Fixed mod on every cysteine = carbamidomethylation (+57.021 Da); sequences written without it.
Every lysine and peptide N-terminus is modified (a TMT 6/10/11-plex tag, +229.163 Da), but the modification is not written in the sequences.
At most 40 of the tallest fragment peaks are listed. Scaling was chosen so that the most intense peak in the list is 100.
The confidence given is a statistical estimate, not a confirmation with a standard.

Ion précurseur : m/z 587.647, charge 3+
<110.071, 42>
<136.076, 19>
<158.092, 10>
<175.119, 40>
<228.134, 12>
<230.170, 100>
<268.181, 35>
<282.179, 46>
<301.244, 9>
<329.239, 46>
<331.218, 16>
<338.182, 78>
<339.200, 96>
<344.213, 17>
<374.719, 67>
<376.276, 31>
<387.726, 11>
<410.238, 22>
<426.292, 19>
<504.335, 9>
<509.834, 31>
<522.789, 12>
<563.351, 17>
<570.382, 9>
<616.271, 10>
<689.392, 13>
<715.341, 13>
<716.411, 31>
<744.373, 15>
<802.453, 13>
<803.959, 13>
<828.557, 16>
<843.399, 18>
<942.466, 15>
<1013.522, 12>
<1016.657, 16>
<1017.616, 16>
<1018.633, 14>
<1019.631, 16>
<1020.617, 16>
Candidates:
#1 VPHNAAVQVYDYR (prob. 99%)
PTMs: only the fixed ones; Elemental formula: C77[13C]4H122N21[15N]O22; Calculated mass: 1759.9209 Da; Order taken from the database: Y10-D11
Peak labels:
<110.071, 42> [Imm-H]
<136.076, 19> [Imm-Y]
<158.092, 10> [y1-NH3]
<175.119, 40> [y1]
<228.134, 12> [int. VQ]
<230.170, 100> [whole tag]
<268.181, 35> [?]
<282.179, 46> [b3++]
<301.244, 9> [a1]
<329.239, 46> [b1]
<331.218, 16> [?]
<338.182, 78> [y2]
<339.200, 96> [b4++]
<344.213, 17> [?]
<374.719, 67> [b5++]
<376.276, 31> [?]
<387.726, 11> [?]
<410.238, 22> [b6++]
<426.292, 19> [b2]
<504.335, 9> [?]
<509.834, 31> [?]
<522.789, 12> [?]
<563.351, 17> [b3]
<570.382, 9> [?]
<616.271, 10> [y4]
<689.392, 13> [?]
<715.341, 13> [y5]
<716.411, 31> [?]
<744.373, 15> [?]
<802.453, 13> [?]
<803.959, 13> [?]
<828.557, 16> [?]
<843.399, 18> [y6]
<942.466, 15> [y7]
<1013.522, 12> [?]
<1016.657, 16> [?]
<1017.616, 16> [?]
<1018.633, 14> [?]
<1019.631, 16> [?]
<1020.617, 16> [?]

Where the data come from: The sample derives from Rattus norvegicus. Recorded for this sample: strain: INS-1E; material: cell lysate; medium: Krebs-Ringer bicarbonate HEPES buffer; multiplexed conditions: high glucose 16.7 mM and low glucose 2.5 mM at 5, 30 and 60 min. Protease used: trypsin. The experiment used LTQ Orbitrap Elite as its mass spectrometer.